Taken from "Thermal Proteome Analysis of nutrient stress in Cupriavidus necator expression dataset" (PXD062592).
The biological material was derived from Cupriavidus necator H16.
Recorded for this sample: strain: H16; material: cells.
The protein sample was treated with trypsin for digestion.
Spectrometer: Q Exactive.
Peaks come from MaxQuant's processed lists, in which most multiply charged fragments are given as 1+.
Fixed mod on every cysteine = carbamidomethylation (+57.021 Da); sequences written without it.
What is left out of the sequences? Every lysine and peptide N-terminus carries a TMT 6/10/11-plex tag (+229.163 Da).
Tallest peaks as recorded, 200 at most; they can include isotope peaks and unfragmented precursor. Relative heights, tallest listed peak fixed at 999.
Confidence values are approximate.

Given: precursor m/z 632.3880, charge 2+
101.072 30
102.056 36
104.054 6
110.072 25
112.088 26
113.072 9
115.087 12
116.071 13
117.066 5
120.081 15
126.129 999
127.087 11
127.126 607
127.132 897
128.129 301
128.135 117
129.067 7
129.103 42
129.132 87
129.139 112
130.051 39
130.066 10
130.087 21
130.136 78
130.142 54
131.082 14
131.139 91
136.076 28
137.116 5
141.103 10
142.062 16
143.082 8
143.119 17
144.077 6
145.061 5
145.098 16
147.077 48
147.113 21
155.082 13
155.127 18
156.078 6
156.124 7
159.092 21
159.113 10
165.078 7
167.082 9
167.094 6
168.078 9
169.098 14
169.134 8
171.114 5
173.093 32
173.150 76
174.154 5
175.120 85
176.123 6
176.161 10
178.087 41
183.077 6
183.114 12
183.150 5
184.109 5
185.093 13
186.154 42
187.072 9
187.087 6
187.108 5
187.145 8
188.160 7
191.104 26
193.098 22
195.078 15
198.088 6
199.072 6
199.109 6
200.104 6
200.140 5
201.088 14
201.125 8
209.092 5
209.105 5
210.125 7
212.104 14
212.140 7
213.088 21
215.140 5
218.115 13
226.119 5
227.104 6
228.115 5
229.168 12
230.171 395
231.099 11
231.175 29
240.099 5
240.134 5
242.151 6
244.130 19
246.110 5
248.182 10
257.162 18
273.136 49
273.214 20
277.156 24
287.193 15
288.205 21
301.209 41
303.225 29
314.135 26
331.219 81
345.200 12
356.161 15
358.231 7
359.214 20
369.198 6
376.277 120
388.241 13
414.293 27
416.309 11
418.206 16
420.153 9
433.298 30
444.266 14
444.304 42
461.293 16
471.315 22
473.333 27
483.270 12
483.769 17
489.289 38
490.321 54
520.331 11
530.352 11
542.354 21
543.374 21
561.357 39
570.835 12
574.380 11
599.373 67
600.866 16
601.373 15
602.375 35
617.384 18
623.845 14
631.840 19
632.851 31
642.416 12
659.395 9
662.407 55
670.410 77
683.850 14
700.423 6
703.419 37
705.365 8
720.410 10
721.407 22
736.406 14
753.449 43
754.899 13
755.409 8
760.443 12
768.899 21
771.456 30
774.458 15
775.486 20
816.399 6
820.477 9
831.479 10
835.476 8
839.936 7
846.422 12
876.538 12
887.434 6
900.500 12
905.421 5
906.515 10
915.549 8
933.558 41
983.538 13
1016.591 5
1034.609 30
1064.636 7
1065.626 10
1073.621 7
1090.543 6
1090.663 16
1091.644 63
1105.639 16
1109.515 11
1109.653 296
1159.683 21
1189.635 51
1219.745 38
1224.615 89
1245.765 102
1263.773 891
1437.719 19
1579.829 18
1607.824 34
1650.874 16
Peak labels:
y1 +K	376.277
y2 +G	433.298
y3 +G	490.321
y4 +A	561.357
y5 +T	662.407
y6 +L	775.486
y7 +T	876.538
y8 +G	933.558
b1 +T	331.219
b2 +G	388.241
b3 +T	489.289
b4 +L	602.375
b5 +T	703.419
b6 +A	774.458
b7 +G	831.479
y8-H2O	915.549
a1	303.225
a3	461.293
a4	574.380
precursor	1263.773
cleaved tag	230.171
reporter ion	126.129
reporter ion	127.126
reporter ion	127.132
reporter ion	128.129
reporter ion	128.135
reporter ion	129.132
reporter ion	129.139
reporter ion	130.136
reporter ion	130.142
reporter ion	131.139
cleaved tag isotope	231.175
Peptide call: TGTLTAGGK (confidence 0.90)
Formula: C49[13C]8H100N12[15N]2O17
Theoretical neutral mass: 1262.7600 Da
Precursor mass error: +1.1 ppm
Matched intensity: 62%
Bonds covered: 8 of 8
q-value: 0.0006
Source protein: Aminopeptidase (H16_A3291, Q0K6K6)
Observed mass: 1262.761 Da
Order not fixed by the main ion series: none